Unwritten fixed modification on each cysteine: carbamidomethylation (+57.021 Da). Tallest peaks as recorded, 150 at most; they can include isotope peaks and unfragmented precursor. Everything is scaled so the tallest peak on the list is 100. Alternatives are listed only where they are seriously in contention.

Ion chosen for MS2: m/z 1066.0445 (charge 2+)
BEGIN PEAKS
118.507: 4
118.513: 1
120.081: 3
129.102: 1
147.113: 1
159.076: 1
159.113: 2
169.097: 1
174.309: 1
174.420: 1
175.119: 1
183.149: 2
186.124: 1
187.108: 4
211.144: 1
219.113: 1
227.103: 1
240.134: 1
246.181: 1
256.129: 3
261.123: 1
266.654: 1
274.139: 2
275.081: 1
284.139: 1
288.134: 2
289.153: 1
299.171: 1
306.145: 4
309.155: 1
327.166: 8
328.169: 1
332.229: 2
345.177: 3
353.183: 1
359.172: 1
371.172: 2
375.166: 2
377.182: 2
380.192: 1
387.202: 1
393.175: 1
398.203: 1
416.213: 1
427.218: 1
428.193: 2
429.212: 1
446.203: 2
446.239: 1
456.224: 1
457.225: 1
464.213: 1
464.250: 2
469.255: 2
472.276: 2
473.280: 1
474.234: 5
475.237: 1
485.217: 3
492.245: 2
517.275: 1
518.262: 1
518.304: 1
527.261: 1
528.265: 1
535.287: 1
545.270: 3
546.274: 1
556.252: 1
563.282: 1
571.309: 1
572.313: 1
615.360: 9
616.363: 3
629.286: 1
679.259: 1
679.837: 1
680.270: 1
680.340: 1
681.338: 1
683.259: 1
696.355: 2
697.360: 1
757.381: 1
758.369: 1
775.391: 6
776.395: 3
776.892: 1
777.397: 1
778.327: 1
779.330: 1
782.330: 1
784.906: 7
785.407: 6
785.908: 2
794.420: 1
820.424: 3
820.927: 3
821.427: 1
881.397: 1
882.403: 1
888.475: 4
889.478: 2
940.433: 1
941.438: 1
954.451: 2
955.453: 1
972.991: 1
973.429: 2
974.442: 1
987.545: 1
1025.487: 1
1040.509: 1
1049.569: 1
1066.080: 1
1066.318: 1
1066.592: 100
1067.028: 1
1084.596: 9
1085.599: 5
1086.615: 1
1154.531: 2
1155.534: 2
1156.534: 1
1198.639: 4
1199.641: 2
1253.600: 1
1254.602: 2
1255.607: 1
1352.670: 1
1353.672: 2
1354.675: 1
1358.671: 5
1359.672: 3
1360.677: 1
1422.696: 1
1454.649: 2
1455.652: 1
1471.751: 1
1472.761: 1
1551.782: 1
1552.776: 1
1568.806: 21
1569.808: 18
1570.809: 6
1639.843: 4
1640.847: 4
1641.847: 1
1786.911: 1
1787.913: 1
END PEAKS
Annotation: 147.113 y1 +K, 332.229 y3 +GK, 518.304 y4 +W, 615.360 y5 +P, 775.391 y6 +C, 888.475 y7 +L, 987.545 y8 +V, 1084.596 y9 +P, 1198.639 y10 +N, 1358.671 y11 +C, 679.837 y11 2+, 1471.751 y12 +I, 1568.806 y13 +P, 784.906 y13 2+, 1639.843 y14 +A, 820.424 y14 2+, 1786.911 y15 +F, 972.991 y17 2+ +SA, 187.108 b2 +SV, 274.139 b3 +S, 345.177 b4 +A, 492.245 b5 +F, 563.282 b6 +A, 129.102 y1-H2O, 758.369 y6-NH3, 1551.782 y13-NH3, 169.097 b2-H2O, 256.129 b3-H2O, 327.166 b4-H2O, 474.234 b5-H2O, 545.270 b6-H2O, 159.113 a2, 464.250 a5, 535.287 a6, 159.076 int. SA, 183.149 int. PI-CO, 186.124 int. GK, 211.144 int. PI, 219.113 int. AF, 275.081 int. CN, 284.139 int. PW, 288.134 int. SAF-H2O, 306.145 int. SAF, 371.172 int. PIC, 377.182 int. SAFA, 387.202 int. AFAP, 469.255 int. PWGK, 485.217 int. PICN, 681.338 int. PICNPV, 120.081 imm F, 328.169 b4-H2O 13C, 475.237 b5-H2O 13C, 546.274 b6-H2O 13C, 616.363 y5 13C, 680.340 y11 2+ 13C, 776.395 y6 13C, 777.397 y6 13C2, 785.407 y13 2+ 13C, 785.908 y13 2+ 13C2, 820.927 y14 2+ 13C, 821.427 y14 2+ 13C2, 889.478 y7 13C, 1085.599 y9 13C, 1199.641 y10 13C, 1359.672 y11 13C, 1360.677 y11 13C2, 1472.761 y12 13C, 1552.776 y13-NH3 13C, 1569.808 y13 13C, 1570.809 y13 13C2, 1640.847 y14 13C, 1641.847 y14 13C2, 1787.913 y15 13C
Hits:
1. SVSAFAPICNPVLCPWGKK: 0.99
PTMs: only the fixed ones; Molecular formula: C97H151N25O25S2; Calculated monoisotopic mass: 2130.0754 Da; Precursor error: -0.5 ppm; Intensity explained: 54%; Source protein: S-formylglutathione hydrolase (ESD, P10768); Residues: 168-186; Protein's organism: Homo sapiens; Stretches of unproven order: S1-V2, G17-K18

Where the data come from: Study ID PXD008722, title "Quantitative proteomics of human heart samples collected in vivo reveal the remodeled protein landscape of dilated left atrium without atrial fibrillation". The sample was sourced from Homo sapiens. Recorded for this sample: material: right atrium biopsy; clinical group: mitral valve regurgitation; fraction: 6. Proteins were cut into peptides with trypsin. The spectra come from Q Exactive, and fragmentation was by HCD.